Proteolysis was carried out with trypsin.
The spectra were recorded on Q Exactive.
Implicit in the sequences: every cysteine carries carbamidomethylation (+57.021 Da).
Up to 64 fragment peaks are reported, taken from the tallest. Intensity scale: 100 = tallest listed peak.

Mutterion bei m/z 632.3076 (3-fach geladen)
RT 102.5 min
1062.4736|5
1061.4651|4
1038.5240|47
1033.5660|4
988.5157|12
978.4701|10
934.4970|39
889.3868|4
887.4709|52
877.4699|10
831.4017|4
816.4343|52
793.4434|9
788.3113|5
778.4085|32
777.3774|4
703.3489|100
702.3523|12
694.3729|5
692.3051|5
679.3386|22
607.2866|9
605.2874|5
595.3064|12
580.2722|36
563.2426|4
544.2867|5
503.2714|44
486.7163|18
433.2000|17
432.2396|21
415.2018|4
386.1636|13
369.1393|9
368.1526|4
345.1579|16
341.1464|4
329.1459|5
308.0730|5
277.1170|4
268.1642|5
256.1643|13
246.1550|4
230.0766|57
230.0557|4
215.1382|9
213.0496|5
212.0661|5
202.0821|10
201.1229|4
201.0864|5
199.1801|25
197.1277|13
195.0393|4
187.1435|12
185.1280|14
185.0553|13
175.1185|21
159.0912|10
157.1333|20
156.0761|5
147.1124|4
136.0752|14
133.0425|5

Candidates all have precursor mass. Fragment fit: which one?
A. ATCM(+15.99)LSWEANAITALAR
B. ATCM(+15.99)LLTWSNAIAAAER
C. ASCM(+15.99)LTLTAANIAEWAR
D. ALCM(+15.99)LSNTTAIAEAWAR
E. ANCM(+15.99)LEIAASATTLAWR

D, that is, ALCM(+15.99)LSNTTAIAEAWAR.

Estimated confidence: near certain
Marked peaks: Imm-C(cam) = 133.0425, a2 = 157.1333, Imm-W = 159.0912, y1 = 175.1185, b2 = 185.1280, internal AE = 201.0864, internal LS = 201.1229, internal SN = 202.0821, y2 = 246.1550, internal AIA = 256.1643, internal CM(+15.99) = 308.0730, b3 = 345.1579, y4 = 503.2714, b6 = 692.3051, y6 = 703.3489, y7 = 816.4343, y8 = 887.4709, b8-H2O = 889.3868, y9 = 988.5157, b10-H2O = 1061.4651, b10-H2O iso1 = 1062.4736
Probably co-isolated: DNVGVVVFGNDK, charge 2, m/z 631.82; its peaks: y1 = 147.1124, b2 = 230.0766, b3 = 329.1459, b4 = 386.1636, y4 = 433.2000, y5 = 580.2722, y6 = 679.3386, y7 = 778.4085, y8 = 877.4699, y9 = 934.4970, y10 = 1033.5660